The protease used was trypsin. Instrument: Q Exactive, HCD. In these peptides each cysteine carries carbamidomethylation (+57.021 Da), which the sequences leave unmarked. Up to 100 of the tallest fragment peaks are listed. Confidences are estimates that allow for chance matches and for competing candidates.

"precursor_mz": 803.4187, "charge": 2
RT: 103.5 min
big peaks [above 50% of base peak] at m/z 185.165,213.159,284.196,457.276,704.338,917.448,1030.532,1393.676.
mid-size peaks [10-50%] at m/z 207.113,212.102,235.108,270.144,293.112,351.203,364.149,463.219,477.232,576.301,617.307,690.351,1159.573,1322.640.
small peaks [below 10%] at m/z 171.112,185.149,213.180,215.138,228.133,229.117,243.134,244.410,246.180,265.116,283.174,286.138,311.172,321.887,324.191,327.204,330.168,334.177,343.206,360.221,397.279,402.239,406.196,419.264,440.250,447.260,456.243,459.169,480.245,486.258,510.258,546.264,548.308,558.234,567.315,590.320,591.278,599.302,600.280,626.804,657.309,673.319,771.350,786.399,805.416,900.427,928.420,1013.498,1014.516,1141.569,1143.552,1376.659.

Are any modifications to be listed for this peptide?
No.

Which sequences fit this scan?
IVAYELNVSCPNVK - 99%

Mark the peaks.
* 171.11 = internal VA
* 185.17 = a(2)
* 207.11 = internal AY-CO
* 212.10 = internal PN
* 213.16 = b(2)
* 215.14 = internal EL-CO
* 228.13 = internal LN
* 235.11 = internal AY
* 243.13 = internal EL
* 246.18 = y(2)
* 265.12 = internal YE-CO
* 284.20 = b(3)
* 293.11 = internal YE
* 311.17 = internal PNV
* 327.20 = internal LNV
* 334.18 = internal VAY
* 360.22 = y(3)
* 364.15 = internal AYE
* 406.20 = internal YEL
* 419.26 = a(4)
* 440.25 = y(4)-NH3
* 447.26 = b(4)
* 456.24 = internal ELNV
* 457.28 = y(4)
* 463.22 = internal VAYE
* 477.23 = internal AYEL
* 548.31 = a(5)
* 576.30 = b(5)
* 600.28 = y(5)-NH3
* 617.31 = y(5)
* 704.34 = y(6)
* 786.40 = b(7)-NH3
* 900.43 = y(8)-NH3
* 917.45 = y(8)
* 1013.50 = y(9)-NH3
* 1030.53 = y(9)
* 1141.57 = y(10)-H2O
* 1159.57 = y(10)
* 1322.64 = y(11)
* 1376.66 = y(12)-NH3
* 1393.68 = y(12)

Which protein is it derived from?
Putative dihydroorotate dehydrogenase A (fumarate) (pyrD, O66461), residues 120 to 133.

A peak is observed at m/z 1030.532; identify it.
m/z 1030.532: y(9), the last 9 residues (LNVSCPNVK), charge 1+.

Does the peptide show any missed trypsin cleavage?
No, none.